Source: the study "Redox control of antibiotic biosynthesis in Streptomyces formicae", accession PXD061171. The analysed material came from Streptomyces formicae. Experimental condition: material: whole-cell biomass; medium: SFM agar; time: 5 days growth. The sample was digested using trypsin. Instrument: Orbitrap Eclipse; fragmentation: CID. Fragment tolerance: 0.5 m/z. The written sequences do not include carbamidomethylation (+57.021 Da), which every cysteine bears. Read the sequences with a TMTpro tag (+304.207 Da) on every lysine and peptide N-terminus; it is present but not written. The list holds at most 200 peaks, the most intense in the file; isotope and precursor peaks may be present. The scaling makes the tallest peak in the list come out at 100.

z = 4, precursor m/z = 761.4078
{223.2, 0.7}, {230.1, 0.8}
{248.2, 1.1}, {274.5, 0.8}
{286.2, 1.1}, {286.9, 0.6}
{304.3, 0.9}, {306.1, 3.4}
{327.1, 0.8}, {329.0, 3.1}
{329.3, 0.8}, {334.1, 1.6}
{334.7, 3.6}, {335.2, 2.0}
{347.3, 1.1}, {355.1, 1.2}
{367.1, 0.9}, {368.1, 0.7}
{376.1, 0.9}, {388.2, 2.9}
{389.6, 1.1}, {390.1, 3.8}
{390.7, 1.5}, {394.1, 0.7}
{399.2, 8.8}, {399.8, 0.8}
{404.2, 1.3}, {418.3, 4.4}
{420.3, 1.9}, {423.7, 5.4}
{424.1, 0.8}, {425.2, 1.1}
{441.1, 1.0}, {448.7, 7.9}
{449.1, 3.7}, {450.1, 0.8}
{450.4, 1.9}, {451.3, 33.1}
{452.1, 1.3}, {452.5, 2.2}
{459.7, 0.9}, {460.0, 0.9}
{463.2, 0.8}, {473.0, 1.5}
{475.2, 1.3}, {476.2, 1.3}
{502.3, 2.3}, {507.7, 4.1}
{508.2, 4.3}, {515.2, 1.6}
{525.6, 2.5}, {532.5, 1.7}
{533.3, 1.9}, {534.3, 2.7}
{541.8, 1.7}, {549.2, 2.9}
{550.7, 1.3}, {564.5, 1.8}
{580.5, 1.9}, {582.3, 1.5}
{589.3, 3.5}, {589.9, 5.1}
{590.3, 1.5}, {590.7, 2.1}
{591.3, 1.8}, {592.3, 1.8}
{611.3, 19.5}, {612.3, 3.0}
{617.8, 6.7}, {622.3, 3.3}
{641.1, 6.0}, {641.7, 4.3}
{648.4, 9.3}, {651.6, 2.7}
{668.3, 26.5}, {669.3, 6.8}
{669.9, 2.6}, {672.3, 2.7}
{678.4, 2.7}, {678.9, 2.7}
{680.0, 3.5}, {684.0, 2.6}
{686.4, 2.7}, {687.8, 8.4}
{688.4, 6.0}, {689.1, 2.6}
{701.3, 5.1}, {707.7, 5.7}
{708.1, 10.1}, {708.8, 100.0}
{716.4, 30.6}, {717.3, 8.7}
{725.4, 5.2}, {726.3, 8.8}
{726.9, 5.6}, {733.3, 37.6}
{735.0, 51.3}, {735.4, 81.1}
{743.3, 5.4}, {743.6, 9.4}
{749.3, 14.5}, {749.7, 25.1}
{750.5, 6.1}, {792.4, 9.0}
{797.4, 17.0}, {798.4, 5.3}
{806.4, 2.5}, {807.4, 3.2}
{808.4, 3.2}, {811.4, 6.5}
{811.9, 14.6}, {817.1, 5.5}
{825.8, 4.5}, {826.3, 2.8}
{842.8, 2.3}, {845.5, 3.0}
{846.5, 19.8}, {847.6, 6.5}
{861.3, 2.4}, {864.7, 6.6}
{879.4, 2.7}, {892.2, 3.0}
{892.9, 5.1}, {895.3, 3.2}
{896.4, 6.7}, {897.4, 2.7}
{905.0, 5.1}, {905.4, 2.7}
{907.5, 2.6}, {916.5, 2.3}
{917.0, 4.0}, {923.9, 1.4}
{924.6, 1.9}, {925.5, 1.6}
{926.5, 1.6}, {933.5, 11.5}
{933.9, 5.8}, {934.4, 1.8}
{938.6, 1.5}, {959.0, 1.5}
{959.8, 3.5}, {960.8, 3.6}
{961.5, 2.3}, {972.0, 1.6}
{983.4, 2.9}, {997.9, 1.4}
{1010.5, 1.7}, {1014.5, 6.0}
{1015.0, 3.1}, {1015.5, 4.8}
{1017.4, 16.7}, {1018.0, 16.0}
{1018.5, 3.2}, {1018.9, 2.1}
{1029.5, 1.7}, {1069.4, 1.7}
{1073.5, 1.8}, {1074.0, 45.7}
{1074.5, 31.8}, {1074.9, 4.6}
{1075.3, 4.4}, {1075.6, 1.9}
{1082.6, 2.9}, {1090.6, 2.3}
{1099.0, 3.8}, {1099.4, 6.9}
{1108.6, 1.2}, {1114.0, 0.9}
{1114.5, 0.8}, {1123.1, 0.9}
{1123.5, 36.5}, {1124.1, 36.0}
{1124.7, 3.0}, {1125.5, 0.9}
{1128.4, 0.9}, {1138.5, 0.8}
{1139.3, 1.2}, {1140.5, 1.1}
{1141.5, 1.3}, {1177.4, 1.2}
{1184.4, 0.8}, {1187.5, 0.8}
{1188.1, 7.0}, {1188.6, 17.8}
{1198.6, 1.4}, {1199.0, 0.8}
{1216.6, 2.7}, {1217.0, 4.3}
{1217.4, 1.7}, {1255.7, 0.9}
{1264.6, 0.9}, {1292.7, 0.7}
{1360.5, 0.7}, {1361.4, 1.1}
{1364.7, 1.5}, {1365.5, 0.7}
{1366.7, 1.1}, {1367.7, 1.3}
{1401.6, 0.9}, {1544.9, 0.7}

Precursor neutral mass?
The neutral mass is 3041.602 Da, from (m/z − 1.00728) × 4.

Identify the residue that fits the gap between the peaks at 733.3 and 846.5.
The two peaks differ by 113.2; this matches leucine or isoleucine (L/I), residue mass 113.1.

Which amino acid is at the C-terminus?
Lysine [K].

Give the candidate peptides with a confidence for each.
- EVAELPAYGSAEYVHLLVEGCK, 0.99

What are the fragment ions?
{"399.2": "y4++", "451.3": "y1", "611.3": "y2", "612.3": "y2 M+1", "668.3": "y3", "669.3": "y3 M+1", "687.8": "b11-H2O++", "733.3": "b4", "797.4": "y4", "798.4": "y4 M+1", "846.5": "b5", "847.6": "b5 M+1", "879.4": "y5-NH3", "905.0": "y13++", "933.5": "y14++", "1014.5": "b7", "1015.0": "y15++", "1017.4": "b16++", "1074.0": "b17++", "1099.0": "y17++", "1123.5": "b18++", "1188.6": "b19++"}

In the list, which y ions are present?
y1, y2, y3, y4, y13, y14, y15 and y17.

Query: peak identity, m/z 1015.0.
m/z 1015.0 corresponds to y15++, i.e. the last 15 residues (YGSAEYVHLLVEGCK), charge 2+.

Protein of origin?
Gamma-glutamyltranspeptidase (KY5_6763, A0A291QJ89), residues 297 to 318.

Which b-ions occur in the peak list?
b4, b5, b7, b16, b17, b18 and b19.